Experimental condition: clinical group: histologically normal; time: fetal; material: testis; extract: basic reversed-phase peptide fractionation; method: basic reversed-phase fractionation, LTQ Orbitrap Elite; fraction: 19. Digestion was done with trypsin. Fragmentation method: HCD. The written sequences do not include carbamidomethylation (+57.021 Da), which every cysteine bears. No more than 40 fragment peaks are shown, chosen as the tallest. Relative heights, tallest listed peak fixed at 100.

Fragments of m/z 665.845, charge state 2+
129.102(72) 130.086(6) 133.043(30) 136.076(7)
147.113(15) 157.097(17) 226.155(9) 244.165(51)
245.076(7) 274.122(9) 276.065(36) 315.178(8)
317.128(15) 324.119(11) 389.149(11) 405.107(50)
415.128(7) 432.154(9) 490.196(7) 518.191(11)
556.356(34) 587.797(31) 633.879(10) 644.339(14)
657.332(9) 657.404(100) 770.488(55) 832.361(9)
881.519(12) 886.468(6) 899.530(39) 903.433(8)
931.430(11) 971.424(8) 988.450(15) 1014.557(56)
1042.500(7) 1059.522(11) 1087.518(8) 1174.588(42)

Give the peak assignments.
a1 129.102
y1-NH3 130.086
immonium C(cam) 133.043
y1 147.113
b1 157.097
y2-H2O 226.155
y2 244.165
DE internal 245.076
CD internal 276.065
TGR internal 315.178
b2 317.128
CDE internal 405.107
b3 432.154
CDEI internal 518.191
y5 556.356
y10^2 587.797
prec-NH3^2 657.332
y6 657.404
y7 770.488
y8-H2O 881.519
y8 899.530
b8-NH3 971.424
b8 988.450
y9 1014.557
a9 1059.522
b9 1087.518
y10 1174.588

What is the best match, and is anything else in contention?
[+43.0058]-ICDEITGRVPK
Confidence: almost certain
Close rivals: none found